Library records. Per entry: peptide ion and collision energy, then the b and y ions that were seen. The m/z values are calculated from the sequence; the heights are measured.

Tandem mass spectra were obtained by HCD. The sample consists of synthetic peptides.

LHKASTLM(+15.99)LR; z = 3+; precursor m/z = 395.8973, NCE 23
#1 175.119 (6) = y1
#2 218.123 (3) = y3^2+
#3 225.645 (1) = b4^2+
#4 251.150 (26) = b2
#5 269.161 (3) = b5^2+
#6 274.665 (11) = y4^2+
#7 288.203 (15) = y2
#8 319.685 (7) = b6^2+
#9 325.189 (4) = y5^2+
#10 368.705 (1) = y6^2+
#11 376.227 (11) = b7^2+
#12 379.245 (2) = b3
#13 404.223 (1) = y7^2+
#14 435.238 (67) = y3
#15 449.744 (3) = b8^2+
#16 450.282 (5) = b4
#17 468.271 (51) = y8^2+
#18 506.286 (2) = b9^2+
#19 536.800 (100) = y9^2+
#20 537.314 (59) = b5
#21 548.323 (29) = y4
#22 638.362 (6) = b6
#23 649.370 (7) = y5
#24 736.402 (5) = y6
#25 751.446 (1) = b7
#26 807.439 (10) = y7
#27 935.534 (1) = y8

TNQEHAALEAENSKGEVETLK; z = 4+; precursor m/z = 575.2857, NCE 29
#1 147.113 (22) = y1
#2 216.098 (23) = b2
#3 260.197 (4) = y2
#4 305.633 (7) = b5^2+
#5 341.151 (11) = b6^2+
#6 361.245 (6) = y3
#7 376.670 (6) = b7^2+
#8 452.261 (3) = y8^2+
#9 552.798 (20) = y10^2+
#10 589.356 (6) = y5
#11 609.315 (23) = y17^3+
#12 617.320 (16) = y11^2+
#13 652.329 (5) = y18^3+
#14 652.838 (91) = y12^2+
#15 695.015 (29) = y19^3+
#16 717.360 (72) = y13^2+
#17 733.029 (100) = y20^3+
#18 752.332 (19) = b7
#19 773.902 (33) = y14^2+
#20 775.420 (36) = y7
#21 809.420 (33) = y15^2+
#22 844.939 (23) = y16^2+
#23 903.515 (5) = y8
#24 913.468 (14) = y17^2+
#25 977.989 (5) = y18^2+

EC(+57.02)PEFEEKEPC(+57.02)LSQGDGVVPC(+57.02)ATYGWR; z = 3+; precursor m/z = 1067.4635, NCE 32
#1 175.119 (6) = y1
#2 290.081 (17) = b2
#3 387.133 (2) = b3
#4 418.220 (3) = y3
#5 457.203 (2) = y7^2+
#6 505.729 (20) = y8^2+
#7 555.263 (3) = y9^2+
#8 581.283 (4) = y4
#9 682.331 (7) = y5
#10 753.368 (7) = y6
#11 792.287 (3) = b6
#12 913.398 (8) = y7
#13 1010.451 (100) = y8
#14 1011.962 (1) = y18^2+
#15 1109.520 (27) = y9
#16 1144.496 (2) = b20^2+
#17 1178.467 (4) = b9
#18 1208.588 (2) = y10
#19 1265.609 (11) = y11
#20 1380.636 (3) = y12
#21 1437.658 (10) = y13
#22 1548.635 (2) = b12
#23 1652.749 (3) = y15

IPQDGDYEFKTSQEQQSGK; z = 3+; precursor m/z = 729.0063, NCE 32
#1 147.113 (18) = y1
#2 204.134 (18) = y2
#3 211.144 (4) = b2
#4 291.166 (24) = y3
#5 419.225 (7) = y4
#6 547.283 (7) = y5
#7 560.783 (6) = y10^2+
#8 634.318 (20) = y11^2+
#9 676.326 (7) = y6
#10 691.317 (100) = b12^2+
#11 780.370 (23) = y13^2+
#12 804.385 (16) = y7
#13 866.395 (22) = y15^2+
#14 891.417 (33) = y8
#15 923.908 (50) = y16^2+
#16 987.937 (24) = y17^2+
#17 992.464 (50) = y9
#18 1036.464 (24) = y18^2+
#19 1120.559 (8) = y10